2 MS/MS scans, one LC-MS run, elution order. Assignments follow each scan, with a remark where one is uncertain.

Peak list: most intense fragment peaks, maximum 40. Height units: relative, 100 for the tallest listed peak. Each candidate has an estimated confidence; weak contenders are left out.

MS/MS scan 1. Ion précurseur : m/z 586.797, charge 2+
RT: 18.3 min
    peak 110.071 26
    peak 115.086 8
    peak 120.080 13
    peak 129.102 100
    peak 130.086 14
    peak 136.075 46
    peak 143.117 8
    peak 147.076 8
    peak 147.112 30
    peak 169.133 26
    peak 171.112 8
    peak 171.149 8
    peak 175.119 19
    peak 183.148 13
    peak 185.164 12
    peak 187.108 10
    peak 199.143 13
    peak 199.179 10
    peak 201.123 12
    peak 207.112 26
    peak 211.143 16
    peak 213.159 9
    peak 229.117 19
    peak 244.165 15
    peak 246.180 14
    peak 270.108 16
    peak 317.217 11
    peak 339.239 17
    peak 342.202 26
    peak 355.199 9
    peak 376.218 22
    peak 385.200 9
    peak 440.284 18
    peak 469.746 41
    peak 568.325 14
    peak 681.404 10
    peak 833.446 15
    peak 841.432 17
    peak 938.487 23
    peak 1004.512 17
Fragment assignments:
- H immonium, 110.071
- y1-18, 129.102
- y1-17, 130.086
- Y immonium, 136.075
- y1, 147.112
- a2, 207.112
- y3, 317.217
- y8^2, 469.746
- y5, 568.325
- y6, 681.404
- y7, 841.432
- y8, 938.487
Assignment: YAPC[+57.0215]INHGLK 50% or YAPC[+57.0215]INHGIK 50%

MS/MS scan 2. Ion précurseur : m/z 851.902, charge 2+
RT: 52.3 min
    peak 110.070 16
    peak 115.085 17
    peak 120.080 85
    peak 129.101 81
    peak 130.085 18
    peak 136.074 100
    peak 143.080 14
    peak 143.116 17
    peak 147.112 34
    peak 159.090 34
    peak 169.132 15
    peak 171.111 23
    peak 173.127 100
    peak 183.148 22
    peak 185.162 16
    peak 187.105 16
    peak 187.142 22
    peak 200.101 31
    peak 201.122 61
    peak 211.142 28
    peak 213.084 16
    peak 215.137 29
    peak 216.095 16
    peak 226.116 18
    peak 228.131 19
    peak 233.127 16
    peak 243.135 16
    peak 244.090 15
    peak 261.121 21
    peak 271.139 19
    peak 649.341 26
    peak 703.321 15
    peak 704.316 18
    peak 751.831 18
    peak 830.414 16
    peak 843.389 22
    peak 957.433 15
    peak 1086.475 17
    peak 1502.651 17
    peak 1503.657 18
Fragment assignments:
- y1-18, 129.101
- y1-17, 130.085
- y1, 147.112
- a2, 173.127
- b2, 201.122
- y14^2, 751.831
- p-17^2, 843.389
- y9, 957.433
- y10, 1086.475
- y14, 1502.651
- y14 M+1, 1503.657
Assignment: SLSDTLEEVLSSSGEK with a sodium ion in place of a proton (+21.982 Da); the site is not settled 40%

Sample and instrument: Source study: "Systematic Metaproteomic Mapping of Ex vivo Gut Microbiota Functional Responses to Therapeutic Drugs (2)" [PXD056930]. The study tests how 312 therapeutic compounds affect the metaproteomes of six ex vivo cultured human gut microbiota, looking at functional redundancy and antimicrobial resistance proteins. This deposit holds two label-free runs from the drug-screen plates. Conditions of this sample: organism: human gut metagenome; material: feces (ex vivo cultured gut microbiota). Enzymatic digestion was performed using trypsin. Acquisition details: instrument Orbitrap Exploris 480, fragmentation HCD.